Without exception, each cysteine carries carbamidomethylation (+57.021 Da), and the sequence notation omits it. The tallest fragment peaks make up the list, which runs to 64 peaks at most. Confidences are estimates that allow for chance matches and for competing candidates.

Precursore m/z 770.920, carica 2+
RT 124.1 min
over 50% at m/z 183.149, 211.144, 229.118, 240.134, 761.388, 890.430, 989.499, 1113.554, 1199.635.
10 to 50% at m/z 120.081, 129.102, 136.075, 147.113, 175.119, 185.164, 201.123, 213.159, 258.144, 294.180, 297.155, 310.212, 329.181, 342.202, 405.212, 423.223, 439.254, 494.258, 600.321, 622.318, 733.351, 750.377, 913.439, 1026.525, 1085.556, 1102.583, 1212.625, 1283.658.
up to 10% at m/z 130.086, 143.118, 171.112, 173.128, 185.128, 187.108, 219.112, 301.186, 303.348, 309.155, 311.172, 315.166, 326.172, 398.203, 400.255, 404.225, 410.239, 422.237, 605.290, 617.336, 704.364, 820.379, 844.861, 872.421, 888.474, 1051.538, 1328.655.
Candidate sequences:
#1 DLLPIVEGSNVQTR (confidence 99%)
PTMs: none
Chemical formula: C66H113N19O23
Assigned peaks:
y1: 175.119
a2: 201.123
b2: 229.118
internal-PIV: 310.212
internal-VQT-H2O: 311.172
internal-VQT: 329.181
b3: 342.202
y3: 404.225
b4: 439.254
y11++: 600.321
y5: 617.336
y6: 704.364
y7: 761.388
y8-H2O: 872.421
y8: 890.430
y9: 989.499
y10-NH3: 1085.556
y10: 1102.583
y11: 1199.635

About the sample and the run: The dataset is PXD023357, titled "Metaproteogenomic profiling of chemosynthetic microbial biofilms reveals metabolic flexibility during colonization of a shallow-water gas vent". Experimental condition: organism: microbial mat metagenome (Epsilon- and Gammaproteobacteria); material: filamentous microbial biofilm; setting: shallow-water marine gas vent, about 3 m depth; extract: total protein, Laemmli buffer and urea, in-gel trypsin digest; method: label-free nanoLC-MS/MS, C18, Q Exactive HF, data-dependent acquisition. Proteolytic enzyme: trypsin.